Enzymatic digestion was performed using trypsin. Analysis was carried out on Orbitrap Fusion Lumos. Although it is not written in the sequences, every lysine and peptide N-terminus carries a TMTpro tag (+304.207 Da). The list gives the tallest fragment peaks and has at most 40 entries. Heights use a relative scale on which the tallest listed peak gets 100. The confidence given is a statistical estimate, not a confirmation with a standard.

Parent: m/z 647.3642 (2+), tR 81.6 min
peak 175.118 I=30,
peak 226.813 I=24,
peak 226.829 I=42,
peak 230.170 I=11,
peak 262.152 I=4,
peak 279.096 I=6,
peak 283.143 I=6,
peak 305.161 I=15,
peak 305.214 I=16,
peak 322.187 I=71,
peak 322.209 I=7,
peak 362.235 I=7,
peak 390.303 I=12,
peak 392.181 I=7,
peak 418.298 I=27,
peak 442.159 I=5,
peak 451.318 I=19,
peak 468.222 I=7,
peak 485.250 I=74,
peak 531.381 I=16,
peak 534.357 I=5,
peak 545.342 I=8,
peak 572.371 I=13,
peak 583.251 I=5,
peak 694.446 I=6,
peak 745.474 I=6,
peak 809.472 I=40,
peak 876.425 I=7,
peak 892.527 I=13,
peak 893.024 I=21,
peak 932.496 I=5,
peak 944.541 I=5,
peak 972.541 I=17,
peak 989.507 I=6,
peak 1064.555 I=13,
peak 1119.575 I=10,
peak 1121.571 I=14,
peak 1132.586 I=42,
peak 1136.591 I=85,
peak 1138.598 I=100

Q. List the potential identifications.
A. IIYDYFR (prob. 99%)

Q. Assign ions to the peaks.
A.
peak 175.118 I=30 [y1],
peak 226.813 I=24 [?],
peak 226.829 I=42 [?],
peak 230.170 I=11 [?],
peak 262.152 I=4 [?],
peak 279.096 I=6 [?],
peak 283.143 I=6 [?],
peak 305.161 I=15 [y2-NH3],
peak 305.214 I=16 [tag ion],
peak 322.187 I=71 [y2],
peak 322.209 I=7 [?],
peak 362.235 I=7 [?],
peak 390.303 I=12 [a1],
peak 392.181 I=7 [internal-IYD],
peak 418.298 I=27 [b1],
peak 442.159 I=5 [internal-YDY],
peak 451.318 I=19 [?],
peak 468.222 I=7 [y3-NH3],
peak 485.250 I=74 [y3],
peak 531.381 I=16 [b2],
peak 534.357 I=5 [?],
peak 545.342 I=8 [?],
peak 572.371 I=13 [?],
peak 583.251 I=5 [y4-NH3],
peak 694.446 I=6 [b3],
peak 745.474 I=6 [?],
peak 809.472 I=40 [b4],
peak 876.425 I=7 [y6],
peak 892.527 I=13 [?],
peak 893.024 I=21 [?],
peak 932.496 I=5 [?],
peak 944.541 I=5 [a5],
peak 972.541 I=17 [b5],
peak 989.507 I=6 [?],
peak 1064.555 I=13 [?],
peak 1119.575 I=10 [?],
peak 1121.571 I=14 [?],
peak 1132.586 I=42 [?],
peak 1136.591 I=85 [?],
peak 1138.598 I=100 [?]